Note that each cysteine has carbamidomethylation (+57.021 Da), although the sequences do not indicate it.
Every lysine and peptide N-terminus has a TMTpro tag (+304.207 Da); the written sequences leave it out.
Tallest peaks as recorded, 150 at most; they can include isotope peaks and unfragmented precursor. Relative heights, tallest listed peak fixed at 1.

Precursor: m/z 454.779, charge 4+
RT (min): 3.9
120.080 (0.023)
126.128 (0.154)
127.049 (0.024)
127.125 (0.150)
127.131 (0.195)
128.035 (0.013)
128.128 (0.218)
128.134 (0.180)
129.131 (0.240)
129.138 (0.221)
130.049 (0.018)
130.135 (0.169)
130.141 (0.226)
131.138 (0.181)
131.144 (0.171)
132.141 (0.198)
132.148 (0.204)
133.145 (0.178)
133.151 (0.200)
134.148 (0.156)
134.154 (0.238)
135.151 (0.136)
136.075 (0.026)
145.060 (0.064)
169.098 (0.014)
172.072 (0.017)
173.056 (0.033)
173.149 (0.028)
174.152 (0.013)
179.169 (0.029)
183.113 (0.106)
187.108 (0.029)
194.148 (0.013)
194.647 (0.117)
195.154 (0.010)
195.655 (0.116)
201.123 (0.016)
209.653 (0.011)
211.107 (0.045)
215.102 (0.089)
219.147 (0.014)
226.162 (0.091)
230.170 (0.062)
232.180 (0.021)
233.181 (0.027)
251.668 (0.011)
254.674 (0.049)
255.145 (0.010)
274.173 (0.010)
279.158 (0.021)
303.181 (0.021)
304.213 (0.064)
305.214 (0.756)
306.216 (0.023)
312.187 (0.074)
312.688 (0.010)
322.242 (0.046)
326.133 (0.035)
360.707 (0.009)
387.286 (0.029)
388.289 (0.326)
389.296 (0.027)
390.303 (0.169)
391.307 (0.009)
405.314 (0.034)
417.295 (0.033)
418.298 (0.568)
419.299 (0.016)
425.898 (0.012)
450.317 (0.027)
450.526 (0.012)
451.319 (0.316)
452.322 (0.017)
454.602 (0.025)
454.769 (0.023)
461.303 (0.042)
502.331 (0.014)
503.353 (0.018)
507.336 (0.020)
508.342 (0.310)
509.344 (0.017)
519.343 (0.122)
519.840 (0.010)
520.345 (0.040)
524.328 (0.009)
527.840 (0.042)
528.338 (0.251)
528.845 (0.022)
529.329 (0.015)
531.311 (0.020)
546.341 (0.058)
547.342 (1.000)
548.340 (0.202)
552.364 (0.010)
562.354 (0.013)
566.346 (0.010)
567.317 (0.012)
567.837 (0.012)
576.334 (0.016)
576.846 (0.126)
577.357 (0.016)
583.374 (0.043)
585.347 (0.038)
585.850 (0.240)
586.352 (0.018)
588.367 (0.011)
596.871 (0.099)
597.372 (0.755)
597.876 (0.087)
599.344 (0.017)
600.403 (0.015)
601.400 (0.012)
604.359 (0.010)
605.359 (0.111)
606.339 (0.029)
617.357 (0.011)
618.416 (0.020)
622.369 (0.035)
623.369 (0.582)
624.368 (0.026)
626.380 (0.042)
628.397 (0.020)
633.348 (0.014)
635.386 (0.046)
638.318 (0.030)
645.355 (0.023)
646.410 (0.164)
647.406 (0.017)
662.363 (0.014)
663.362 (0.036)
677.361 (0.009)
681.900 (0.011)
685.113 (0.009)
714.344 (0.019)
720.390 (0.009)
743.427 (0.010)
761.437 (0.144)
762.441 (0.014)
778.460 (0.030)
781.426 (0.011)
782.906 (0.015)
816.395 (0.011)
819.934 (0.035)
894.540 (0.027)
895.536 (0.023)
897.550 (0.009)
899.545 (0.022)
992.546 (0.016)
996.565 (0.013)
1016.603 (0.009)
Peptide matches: {"IEVDKN(deam)GK": "99%"}
Modifications: deamidation on N6
Formula: C62[13C]21H141N13[15N]6O24
Calculated mass: 1815.0923 Da
Matched intensity: 80%
Measured neutral mass: 1815.087 Da
Residues whose order the peaks leave open: none
Ion assignments: 451.319 y1, 226.162 y1^2+, 508.342 y2, 254.674 y2^2+, 623.369 y3, 312.187 y3^2+, 528.338 y4^2+, 585.850 y5^2+, 635.386 y6^2+, 418.298 b1, 547.342 b2, 646.410 b3, 761.437 b4, 597.372 b5^2+, 605.359 y3-H2O, 606.339 y3-NH3, 576.846 y5-H2O^2+, 626.380 y6-H2O^2+, 529.329 b2-H2O, 628.397 b3-H2O, 743.427 b4-H2O, 588.367 b5-H2O^2+, 390.303 a1, 519.343 a2, 618.416 a3, 450.526 prec-NH3^4+, 145.060 N(deam)G-CO internal, 173.056 N(deam)G internal, 187.108 VD-CO internal, 215.102 VD internal, 647.406 VDK internal, 663.362 DKN(deam) internal, 305.214 cleaved tag, 126.128 tag reporter, 127.125 tag reporter, 127.131 tag reporter, 128.128 tag reporter, 128.134 tag reporter, 129.131 tag reporter, 129.138 tag reporter, 130.135 tag reporter, 130.141 tag reporter, 131.138 tag reporter, 131.144 tag reporter, 132.141 tag reporter, 132.148 tag reporter, 133.145 tag reporter, 133.151 tag reporter, 134.148 tag reporter, 134.154 tag reporter, 135.151 tag reporter, 306.216 cleaved tag 13C, 312.688 y3^2+ 13C, 391.307 a1 13C, 419.299 b1 13C, 452.322 y1 13C, 509.344 y2 13C, 520.345 a2 13C, 528.845 y4^2+ 13C, 548.340 b2 13C, 586.352 y5^2+ 13C, 597.876 b5^2+ 13C, 624.368 y3 13C, 762.441 b4 13C

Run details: In terms of species, the sample is from Homo sapiens. The peptides come from proteins digested with trypsin. Acquisition: HCD on Orbitrap Astral.